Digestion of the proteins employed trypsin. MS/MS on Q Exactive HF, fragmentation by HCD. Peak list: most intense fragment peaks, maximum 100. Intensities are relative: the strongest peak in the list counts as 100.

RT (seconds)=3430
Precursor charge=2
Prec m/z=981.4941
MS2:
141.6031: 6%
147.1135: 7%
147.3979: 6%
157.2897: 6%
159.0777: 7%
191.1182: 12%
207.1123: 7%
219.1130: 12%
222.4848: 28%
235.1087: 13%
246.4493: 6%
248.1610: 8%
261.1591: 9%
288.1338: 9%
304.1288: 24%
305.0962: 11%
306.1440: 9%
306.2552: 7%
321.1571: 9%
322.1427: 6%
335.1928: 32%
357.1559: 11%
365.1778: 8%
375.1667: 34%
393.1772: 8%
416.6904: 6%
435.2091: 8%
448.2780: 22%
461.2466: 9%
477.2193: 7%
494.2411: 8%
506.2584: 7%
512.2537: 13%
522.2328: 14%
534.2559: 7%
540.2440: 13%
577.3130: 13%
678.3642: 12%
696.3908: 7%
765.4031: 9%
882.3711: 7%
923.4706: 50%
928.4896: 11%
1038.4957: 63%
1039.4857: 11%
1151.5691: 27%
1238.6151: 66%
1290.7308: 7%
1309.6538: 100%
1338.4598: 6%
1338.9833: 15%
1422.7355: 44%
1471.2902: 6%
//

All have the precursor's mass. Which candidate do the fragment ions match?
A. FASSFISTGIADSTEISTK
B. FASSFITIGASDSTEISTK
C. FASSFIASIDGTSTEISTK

Candidate C, FASSFIASIDGTSTEISTK. Matched b and y ions stand at 13 for A, 14 for B and 17 for C.

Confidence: 99%
Fragment annotation:
m/z 1309.6538: y13
m/z 1238.6151: y12
m/z 1038.4957: y10
m/z 923.4706: y9
m/z 1422.7355: y14
m/z 375.1667: b4-H2O
m/z 335.1928: y3
m/z 1151.5691: y11
m/z 304.1288: int(SSF-H2O)
m/z 448.2780: y4
m/z 522.2328: b5-H2O
m/z 577.3130: y5
m/z 512.2537: a5
m/z 235.1087: int(SF)
m/z 540.2440: b5
m/z 219.1130: b2
m/z 191.1182: a2
m/z 678.3642: y6
m/z 306.1440: b3
m/z 288.1338: b3-H2O
m/z 261.1591: int(FI)
m/z 765.4031: y7
m/z 248.1610: y2
m/z 393.1772: b4
m/z 147.1135: y1
m/z 207.1123: int(SF-CO)
m/z 159.0777: int(AS)
m/z 322.1427: int(SSF)